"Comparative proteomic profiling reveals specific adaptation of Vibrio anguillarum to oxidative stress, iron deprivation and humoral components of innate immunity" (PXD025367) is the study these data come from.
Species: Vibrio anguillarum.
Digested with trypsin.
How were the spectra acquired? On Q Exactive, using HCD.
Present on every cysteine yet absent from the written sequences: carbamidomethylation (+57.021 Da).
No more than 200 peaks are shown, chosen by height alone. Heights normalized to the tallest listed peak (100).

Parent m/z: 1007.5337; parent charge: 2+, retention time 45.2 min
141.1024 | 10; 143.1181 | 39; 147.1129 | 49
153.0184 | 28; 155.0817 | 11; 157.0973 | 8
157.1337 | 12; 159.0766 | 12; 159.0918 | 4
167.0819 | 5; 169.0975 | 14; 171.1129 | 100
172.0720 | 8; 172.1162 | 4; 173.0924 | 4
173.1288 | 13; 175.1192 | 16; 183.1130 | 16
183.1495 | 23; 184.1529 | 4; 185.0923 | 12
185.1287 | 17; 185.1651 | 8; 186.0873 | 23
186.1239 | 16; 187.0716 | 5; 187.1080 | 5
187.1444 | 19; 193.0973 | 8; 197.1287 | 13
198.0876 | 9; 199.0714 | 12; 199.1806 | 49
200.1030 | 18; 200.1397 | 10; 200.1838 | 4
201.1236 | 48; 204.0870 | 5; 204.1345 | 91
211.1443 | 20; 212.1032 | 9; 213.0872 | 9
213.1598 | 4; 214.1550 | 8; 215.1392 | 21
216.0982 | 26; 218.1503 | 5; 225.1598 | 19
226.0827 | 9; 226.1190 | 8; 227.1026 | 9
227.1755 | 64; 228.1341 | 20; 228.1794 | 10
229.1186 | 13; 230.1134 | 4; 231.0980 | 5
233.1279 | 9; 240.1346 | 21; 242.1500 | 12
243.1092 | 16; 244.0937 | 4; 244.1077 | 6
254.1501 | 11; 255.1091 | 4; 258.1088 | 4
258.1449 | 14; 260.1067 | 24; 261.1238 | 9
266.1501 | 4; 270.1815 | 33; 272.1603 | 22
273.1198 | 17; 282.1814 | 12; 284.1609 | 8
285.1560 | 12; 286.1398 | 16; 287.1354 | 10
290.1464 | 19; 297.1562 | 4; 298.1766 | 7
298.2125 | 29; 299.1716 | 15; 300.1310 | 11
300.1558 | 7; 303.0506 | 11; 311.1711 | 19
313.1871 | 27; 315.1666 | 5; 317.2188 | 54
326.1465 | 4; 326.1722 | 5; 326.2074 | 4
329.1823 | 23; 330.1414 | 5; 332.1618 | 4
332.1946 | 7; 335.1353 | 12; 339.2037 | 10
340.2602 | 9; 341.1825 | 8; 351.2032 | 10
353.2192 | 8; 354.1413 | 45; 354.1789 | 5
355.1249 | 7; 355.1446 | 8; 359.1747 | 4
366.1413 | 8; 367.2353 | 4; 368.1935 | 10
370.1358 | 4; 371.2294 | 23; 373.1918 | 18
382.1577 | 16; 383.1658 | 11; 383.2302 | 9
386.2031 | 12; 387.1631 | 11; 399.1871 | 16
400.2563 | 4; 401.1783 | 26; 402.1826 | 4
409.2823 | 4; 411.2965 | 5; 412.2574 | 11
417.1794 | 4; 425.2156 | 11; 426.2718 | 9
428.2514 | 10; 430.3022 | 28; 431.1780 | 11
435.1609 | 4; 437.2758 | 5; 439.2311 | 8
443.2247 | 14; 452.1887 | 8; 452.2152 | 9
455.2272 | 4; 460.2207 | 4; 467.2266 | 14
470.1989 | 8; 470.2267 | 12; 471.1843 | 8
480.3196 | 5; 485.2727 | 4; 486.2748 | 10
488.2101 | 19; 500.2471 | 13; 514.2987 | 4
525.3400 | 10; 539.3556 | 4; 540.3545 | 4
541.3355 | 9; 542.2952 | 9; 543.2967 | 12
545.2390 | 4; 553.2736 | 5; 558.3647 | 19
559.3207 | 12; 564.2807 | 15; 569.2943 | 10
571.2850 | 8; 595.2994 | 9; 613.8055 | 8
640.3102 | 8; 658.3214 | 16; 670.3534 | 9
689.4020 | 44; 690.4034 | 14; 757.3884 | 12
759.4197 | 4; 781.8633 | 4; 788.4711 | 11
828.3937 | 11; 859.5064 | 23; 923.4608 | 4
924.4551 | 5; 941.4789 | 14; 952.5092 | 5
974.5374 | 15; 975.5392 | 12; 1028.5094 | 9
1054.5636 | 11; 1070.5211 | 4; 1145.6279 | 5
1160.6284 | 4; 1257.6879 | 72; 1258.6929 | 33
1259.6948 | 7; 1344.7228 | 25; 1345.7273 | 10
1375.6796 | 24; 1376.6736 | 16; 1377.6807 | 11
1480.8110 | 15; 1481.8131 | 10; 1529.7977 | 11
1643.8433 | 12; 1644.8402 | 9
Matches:
#1 VAVTGGGQSPSVDAVMQLIGK, 99%
Theoretical neutral mass: 2013.0565 Da; Backbone bonds with an ion: 18 of 20; Observed mass: 2013.053 Da; Order not shown by the fragments: V1-A2, S11-V12
Fragment assignments:
y1: 147.1129
y2: 204.1345
y3: 317.2188
y4: 430.3022
y5: 558.3647
y6: 689.4020
y7: 788.4711
y8: 859.5064
y9: 974.5374
y11: 1160.6284
y12: 1257.6879
y13: 1344.7228
y15: 1529.7977
y17: 1643.8433
b2: 171.1129
b3: 270.1815
b4: 371.2294
b5: 428.2514
b6: 485.2727
b7: 542.2952
b8: 670.3534
b9: 757.3884
y2-H2O: 186.1239
y2-NH3: 187.1080
y5-NH3: 541.3355
b4-H2O: 353.2192
b11-H2O: 923.4608
a2: 143.1181
a5: 400.2563
a7: 514.2987
int GGG: 172.0720
int TGG-H2O: 198.0876
int TGG: 216.0982
int VTG-H2O: 240.1346
int GGQ: 243.1092
int AVT-H2O: 254.1501
int GQS-H2O: 255.1091
int VTG: 258.1449
int PSV-H2O: 266.1501
int AVT: 272.1603
int GQS: 273.1198
int PSV: 284.1609
int VDA: 286.1398
int GGGQ: 300.1310
int VTGG: 315.1666
int AVTG: 329.1823
int GGQS: 330.1414
int VMQ: 359.1747
int MQL: 373.1918
int PSVD: 399.1871
int QLIG: 412.2574
int DAVM: 417.1794
int PSVDA: 470.2267
int MQLI: 486.2748
int PSVDAV: 569.2943
b2 isotope: 172.1162
y6 isotope: 690.4034
y9 isotope: 975.5392
y12 isotope: 1258.6929
y12 2nd isotope: 1259.6948
y13 isotope: 1345.7273
y17 isotope: 1644.8402